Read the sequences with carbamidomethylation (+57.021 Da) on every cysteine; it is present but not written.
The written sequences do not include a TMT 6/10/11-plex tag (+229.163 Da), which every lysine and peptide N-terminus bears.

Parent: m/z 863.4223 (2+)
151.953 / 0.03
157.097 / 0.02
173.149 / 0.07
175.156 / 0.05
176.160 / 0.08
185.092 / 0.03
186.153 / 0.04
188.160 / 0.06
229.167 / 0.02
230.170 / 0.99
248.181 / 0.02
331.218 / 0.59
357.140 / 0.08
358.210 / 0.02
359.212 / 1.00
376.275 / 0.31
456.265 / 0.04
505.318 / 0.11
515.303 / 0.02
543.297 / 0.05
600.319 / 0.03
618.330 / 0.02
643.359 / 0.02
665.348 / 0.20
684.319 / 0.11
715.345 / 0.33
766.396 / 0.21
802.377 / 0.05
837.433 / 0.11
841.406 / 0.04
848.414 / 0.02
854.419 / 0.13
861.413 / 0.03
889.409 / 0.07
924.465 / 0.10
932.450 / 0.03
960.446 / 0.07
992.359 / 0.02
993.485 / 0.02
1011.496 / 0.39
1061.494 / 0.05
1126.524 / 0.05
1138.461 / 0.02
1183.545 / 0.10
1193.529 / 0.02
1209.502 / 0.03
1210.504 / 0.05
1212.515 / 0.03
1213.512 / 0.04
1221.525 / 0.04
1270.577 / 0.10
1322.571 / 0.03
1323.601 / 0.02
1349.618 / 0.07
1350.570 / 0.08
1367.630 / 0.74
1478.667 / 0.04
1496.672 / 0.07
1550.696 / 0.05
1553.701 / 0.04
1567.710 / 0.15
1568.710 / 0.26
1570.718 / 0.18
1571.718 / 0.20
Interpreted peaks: 157.097 -> internal-PS-CO, 185.092 -> internal-PS, 230.170 -> intact tag, 331.218 -> a1, 357.140 -> internal-PSGD, 359.212 -> b1, 376.275 -> y1, 456.265 -> b2, 505.318 -> y2, 515.303 -> a3, 543.297 -> b3, 600.319 -> b4, 665.348 -> y3, 684.319 -> y11 2+, 715.345 -> b5, 766.396 -> y4, 802.377 -> b6, 837.433 -> y5, 854.419 -> p-H2O 2+, 861.413 -> a7, 889.409 -> b7, 924.465 -> y6, 932.450 -> a8, 960.446 -> b8, 993.485 -> y7-H2O, 1011.496 -> y7, 1061.494 -> b9, 1126.524 -> y8, 1183.545 -> y9, 1193.529 -> a10, 1221.525 -> b10, 1270.577 -> y10, 1322.571 -> a11, 1349.618 -> y11-H2O, 1350.570 -> b11, 1367.630 -> y11
Putative peptide: EPSGDSSATCEK [firm, 99%]
PTMs: only the fixed ones
Error: +0.4 ppm
Share of listed intensity explained: 79%
Bond coverage: 11 of 11
Observed mass: 1724.830 Da
Residues the ladder does not order: none

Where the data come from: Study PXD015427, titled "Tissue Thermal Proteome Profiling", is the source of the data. The sample under study is from Rattus norvegicus. Proteins were cut into peptides with trypsin. Spectra from Q Exactive, fragmentation method HCD.